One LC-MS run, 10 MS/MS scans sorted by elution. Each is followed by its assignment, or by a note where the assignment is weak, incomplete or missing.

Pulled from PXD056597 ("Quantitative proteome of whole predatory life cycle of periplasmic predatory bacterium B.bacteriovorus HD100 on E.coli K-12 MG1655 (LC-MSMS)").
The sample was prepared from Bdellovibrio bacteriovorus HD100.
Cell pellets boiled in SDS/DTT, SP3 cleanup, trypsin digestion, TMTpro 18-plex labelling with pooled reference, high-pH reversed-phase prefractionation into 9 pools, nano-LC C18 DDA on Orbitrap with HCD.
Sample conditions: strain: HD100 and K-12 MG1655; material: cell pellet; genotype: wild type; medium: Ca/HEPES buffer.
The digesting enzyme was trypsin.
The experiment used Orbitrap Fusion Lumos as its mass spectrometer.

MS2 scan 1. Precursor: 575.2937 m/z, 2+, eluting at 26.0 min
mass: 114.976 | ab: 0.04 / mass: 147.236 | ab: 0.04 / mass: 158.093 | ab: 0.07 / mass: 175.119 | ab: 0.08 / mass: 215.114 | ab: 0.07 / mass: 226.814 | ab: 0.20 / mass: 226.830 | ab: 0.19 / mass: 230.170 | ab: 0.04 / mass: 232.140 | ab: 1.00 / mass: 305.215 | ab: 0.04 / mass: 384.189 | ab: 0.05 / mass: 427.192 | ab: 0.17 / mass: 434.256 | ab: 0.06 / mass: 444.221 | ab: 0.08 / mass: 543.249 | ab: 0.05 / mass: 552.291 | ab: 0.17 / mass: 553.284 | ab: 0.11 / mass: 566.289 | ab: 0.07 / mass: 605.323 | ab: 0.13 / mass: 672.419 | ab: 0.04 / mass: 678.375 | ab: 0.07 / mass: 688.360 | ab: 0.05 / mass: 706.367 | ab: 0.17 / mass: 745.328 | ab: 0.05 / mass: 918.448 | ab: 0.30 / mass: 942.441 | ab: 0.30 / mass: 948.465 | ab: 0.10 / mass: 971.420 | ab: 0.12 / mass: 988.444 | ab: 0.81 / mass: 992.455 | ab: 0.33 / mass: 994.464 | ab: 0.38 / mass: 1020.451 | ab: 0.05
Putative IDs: no confident match

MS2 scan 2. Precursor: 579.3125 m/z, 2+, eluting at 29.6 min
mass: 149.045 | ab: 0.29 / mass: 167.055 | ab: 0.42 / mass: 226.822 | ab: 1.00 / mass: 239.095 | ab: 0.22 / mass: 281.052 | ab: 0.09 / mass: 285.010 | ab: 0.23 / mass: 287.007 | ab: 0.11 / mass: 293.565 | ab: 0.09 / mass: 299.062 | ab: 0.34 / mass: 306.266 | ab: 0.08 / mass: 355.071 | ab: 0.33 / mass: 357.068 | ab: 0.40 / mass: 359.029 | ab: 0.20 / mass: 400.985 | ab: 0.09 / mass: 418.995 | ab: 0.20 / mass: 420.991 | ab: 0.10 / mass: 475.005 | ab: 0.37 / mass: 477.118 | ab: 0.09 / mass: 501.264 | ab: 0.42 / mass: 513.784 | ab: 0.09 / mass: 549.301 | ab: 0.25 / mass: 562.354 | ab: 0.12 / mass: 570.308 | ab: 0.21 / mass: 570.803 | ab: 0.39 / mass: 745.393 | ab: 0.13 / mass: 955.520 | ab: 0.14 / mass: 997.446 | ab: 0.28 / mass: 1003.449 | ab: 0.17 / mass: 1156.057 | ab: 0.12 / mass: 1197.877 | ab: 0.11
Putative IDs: unidentified

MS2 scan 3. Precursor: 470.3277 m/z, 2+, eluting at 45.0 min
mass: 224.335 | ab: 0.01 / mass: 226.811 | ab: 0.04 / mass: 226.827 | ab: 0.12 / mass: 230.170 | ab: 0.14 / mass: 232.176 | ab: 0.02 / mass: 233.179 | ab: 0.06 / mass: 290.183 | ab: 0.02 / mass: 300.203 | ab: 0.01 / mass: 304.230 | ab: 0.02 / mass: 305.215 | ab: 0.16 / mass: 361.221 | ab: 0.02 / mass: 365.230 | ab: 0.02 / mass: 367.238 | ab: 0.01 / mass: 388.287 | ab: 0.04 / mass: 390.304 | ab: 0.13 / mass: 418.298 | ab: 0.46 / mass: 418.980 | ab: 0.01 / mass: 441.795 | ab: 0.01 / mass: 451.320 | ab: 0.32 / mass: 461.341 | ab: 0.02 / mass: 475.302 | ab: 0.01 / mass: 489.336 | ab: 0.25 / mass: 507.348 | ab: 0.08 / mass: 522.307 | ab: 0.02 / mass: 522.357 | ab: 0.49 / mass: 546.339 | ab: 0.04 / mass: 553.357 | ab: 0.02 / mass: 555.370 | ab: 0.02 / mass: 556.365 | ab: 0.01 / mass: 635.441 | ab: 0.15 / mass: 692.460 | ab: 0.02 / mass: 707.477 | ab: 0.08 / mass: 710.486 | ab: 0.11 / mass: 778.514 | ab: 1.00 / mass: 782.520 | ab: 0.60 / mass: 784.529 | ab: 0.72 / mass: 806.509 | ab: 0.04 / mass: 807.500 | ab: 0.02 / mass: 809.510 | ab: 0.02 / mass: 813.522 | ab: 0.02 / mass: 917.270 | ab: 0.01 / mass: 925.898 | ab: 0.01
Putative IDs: no peptide assigned

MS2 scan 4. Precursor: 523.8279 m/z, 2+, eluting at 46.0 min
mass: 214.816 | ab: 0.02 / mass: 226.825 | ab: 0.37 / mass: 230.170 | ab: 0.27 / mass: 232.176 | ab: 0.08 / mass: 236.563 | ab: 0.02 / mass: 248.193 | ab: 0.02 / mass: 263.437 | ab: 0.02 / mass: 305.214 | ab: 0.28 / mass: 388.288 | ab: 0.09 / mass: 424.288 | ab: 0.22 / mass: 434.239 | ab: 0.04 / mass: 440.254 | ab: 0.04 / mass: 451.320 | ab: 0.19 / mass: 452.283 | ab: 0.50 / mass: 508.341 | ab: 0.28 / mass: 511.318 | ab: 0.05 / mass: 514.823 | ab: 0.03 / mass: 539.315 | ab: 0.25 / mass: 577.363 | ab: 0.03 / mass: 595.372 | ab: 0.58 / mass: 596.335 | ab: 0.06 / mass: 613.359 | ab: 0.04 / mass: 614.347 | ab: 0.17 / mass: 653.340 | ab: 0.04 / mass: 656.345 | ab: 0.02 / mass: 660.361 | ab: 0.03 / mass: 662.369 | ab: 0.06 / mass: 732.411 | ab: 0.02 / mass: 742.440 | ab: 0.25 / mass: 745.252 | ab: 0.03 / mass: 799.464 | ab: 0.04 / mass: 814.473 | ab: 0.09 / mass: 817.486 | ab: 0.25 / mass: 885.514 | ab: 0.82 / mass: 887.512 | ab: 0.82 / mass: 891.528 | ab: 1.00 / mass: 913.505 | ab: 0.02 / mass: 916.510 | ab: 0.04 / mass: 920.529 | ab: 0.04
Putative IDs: not identified

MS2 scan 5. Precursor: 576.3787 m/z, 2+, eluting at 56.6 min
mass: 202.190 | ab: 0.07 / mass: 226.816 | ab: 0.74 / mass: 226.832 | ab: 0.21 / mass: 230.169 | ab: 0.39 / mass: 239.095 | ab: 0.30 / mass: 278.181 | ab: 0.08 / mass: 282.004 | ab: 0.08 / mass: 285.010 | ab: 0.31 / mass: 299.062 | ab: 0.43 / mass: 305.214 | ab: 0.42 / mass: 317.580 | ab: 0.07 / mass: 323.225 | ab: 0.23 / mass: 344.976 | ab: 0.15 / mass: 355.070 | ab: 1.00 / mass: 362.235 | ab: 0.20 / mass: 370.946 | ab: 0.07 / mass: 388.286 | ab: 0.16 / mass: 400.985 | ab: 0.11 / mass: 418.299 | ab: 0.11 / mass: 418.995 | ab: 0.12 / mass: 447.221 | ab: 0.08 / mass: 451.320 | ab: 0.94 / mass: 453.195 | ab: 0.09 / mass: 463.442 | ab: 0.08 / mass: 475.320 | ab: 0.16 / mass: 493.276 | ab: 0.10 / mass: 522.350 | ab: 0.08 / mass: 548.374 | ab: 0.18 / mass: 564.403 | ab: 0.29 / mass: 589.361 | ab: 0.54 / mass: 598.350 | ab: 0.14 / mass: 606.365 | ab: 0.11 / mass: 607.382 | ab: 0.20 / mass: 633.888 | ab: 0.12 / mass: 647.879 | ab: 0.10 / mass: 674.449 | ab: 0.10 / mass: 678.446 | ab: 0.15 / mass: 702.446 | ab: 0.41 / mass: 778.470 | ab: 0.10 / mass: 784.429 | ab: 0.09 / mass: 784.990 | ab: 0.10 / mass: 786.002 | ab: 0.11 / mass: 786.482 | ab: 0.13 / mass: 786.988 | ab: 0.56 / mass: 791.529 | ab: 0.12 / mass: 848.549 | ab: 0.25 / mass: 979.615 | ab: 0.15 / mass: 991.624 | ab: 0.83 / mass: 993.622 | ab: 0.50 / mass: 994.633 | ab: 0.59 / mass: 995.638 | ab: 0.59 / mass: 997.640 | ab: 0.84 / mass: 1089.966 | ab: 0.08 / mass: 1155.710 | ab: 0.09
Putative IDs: unassigned

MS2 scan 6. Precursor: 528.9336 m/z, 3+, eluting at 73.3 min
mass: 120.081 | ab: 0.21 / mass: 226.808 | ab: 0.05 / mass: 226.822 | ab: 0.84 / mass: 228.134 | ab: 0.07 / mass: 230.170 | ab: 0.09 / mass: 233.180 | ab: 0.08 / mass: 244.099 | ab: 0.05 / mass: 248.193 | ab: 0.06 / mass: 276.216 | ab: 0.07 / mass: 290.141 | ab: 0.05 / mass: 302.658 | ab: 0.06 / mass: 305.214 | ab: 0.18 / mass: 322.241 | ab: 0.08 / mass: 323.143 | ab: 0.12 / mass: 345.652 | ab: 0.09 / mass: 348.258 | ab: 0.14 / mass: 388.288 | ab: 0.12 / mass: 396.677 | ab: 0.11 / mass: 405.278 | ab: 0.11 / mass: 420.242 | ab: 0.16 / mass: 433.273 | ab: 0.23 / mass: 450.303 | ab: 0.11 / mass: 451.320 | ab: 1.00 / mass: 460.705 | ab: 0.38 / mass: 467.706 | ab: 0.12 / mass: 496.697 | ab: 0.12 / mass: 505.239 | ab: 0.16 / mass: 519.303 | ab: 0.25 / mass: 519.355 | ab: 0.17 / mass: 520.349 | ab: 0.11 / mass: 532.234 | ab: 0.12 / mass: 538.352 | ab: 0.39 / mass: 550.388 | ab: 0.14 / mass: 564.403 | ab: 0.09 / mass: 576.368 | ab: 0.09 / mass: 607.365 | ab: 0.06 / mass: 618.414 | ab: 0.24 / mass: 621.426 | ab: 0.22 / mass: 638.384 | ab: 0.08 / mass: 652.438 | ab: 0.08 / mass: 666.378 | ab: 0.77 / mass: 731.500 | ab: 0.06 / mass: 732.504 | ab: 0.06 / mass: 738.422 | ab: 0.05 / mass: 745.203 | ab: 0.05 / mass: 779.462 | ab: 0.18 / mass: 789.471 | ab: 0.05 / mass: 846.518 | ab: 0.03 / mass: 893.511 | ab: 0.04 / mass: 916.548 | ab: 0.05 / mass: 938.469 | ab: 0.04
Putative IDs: no peptide assigned

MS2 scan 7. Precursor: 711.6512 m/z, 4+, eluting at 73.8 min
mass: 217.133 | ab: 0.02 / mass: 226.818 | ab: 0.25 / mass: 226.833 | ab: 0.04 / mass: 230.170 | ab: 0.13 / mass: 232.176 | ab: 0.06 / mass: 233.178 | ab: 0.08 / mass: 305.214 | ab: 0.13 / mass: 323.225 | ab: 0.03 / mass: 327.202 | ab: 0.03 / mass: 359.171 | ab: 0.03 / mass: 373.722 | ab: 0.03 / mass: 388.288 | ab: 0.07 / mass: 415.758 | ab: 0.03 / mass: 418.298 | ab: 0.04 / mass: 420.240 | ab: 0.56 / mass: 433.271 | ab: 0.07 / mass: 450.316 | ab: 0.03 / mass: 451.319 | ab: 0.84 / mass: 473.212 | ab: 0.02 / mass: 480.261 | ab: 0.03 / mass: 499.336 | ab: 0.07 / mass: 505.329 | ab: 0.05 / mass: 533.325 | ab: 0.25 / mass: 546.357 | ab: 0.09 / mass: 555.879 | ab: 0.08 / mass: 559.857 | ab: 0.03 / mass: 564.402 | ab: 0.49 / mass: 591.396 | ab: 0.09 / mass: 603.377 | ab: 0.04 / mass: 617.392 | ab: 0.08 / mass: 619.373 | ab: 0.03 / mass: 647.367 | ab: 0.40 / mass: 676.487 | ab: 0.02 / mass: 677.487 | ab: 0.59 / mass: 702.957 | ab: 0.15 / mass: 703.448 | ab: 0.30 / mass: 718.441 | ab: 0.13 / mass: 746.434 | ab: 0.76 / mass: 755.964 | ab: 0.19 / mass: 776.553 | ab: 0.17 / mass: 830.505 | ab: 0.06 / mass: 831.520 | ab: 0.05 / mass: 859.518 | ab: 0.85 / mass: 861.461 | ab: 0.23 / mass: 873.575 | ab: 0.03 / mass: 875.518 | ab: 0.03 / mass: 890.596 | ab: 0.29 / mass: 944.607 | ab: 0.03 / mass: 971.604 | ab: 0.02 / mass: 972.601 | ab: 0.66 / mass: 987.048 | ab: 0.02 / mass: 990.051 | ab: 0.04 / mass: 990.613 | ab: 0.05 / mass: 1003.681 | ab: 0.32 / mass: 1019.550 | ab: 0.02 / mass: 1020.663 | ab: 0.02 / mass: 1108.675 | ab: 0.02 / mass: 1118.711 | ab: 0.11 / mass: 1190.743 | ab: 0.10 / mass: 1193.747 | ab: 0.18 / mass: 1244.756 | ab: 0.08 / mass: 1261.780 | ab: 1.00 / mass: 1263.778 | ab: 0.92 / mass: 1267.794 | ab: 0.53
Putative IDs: no peptide assigned

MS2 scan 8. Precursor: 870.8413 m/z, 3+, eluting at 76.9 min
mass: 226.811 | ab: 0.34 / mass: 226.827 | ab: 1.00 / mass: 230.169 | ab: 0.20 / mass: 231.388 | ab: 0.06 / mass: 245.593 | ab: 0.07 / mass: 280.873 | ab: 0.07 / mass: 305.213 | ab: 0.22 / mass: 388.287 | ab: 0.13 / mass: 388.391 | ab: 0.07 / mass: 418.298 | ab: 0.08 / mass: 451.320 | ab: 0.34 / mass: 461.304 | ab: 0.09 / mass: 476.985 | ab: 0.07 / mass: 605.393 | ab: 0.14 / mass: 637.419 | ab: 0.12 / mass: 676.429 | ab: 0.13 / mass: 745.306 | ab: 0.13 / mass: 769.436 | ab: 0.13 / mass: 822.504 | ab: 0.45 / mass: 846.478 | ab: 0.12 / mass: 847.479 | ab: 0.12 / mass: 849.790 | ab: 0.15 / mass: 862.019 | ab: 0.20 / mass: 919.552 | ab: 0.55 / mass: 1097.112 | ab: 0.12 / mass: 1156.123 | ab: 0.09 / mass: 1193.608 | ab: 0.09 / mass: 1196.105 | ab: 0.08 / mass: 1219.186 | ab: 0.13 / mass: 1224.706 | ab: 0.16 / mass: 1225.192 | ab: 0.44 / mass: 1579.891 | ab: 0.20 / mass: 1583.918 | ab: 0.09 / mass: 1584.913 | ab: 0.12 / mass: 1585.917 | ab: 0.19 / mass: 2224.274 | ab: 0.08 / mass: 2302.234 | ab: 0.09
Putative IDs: not identified

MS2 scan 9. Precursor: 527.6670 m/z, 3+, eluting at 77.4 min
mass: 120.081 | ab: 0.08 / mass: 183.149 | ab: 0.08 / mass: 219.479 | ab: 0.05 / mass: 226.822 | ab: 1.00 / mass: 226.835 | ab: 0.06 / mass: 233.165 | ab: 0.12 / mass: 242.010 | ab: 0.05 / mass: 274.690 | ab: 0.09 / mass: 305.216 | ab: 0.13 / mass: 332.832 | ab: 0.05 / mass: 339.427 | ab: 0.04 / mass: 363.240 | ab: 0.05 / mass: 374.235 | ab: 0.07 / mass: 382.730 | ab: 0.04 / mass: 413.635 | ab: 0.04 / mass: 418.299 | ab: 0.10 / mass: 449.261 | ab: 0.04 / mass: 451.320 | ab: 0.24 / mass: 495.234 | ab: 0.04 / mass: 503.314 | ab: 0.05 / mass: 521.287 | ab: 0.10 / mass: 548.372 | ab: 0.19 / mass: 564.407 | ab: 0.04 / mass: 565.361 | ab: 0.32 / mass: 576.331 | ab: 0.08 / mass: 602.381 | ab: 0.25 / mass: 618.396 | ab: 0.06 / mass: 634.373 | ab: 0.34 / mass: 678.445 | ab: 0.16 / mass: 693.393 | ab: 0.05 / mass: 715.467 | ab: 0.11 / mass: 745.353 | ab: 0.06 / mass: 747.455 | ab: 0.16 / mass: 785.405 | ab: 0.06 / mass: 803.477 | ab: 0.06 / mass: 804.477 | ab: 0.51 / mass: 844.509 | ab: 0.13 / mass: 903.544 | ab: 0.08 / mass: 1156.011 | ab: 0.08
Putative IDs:
1. [TMTpro]-DTLLGVINK[TMTpro] [0.98]
Ions assigned: 804.477 -> b5 | 634.373 -> b3 | 565.361 -> y2 | 451.320 -> y1 | 747.455 -> b4 | 678.445 -> y3 | 305.216 -> whole tag | 521.287 -> b2 | 903.544 -> b6

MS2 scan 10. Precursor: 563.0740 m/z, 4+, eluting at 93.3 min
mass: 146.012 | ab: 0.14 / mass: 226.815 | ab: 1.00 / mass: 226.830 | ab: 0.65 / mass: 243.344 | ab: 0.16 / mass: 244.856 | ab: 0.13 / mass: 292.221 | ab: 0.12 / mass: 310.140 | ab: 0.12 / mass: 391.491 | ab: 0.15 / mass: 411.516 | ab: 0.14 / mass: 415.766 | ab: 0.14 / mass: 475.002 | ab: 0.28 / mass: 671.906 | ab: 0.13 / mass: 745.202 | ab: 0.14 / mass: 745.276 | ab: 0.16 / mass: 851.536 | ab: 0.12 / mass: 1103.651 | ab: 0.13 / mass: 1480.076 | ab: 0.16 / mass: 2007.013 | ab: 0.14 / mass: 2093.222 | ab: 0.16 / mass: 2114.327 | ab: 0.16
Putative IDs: unassigned